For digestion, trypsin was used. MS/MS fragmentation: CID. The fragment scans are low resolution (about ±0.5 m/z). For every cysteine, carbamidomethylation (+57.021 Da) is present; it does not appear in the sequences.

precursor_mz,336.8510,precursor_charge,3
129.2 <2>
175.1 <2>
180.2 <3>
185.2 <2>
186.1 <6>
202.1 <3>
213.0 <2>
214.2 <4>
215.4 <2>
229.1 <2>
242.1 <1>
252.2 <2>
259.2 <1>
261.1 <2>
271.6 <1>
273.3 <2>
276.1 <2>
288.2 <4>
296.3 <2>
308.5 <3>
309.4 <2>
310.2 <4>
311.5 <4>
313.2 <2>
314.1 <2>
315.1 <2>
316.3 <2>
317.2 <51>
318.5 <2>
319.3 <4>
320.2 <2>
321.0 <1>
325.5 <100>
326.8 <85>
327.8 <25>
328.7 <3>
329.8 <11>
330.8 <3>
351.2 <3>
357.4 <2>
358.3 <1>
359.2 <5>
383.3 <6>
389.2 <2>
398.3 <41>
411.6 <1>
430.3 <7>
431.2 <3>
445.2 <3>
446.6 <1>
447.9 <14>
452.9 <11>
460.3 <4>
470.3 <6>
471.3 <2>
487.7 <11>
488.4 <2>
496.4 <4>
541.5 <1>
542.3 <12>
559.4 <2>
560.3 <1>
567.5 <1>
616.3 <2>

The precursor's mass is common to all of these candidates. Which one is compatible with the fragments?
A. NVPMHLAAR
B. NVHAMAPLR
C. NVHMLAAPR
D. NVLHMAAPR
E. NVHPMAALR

E - NVHPMAALR.

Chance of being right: 99%
Assignments: 325.5 b6++, 398.3 y7++, 447.9 y8++, 329.8 y6++, 430.3 y4+, 186.1 a2+, 359.2 y3+, 288.2 y2+, 214.2 b2+, 351.2 b3+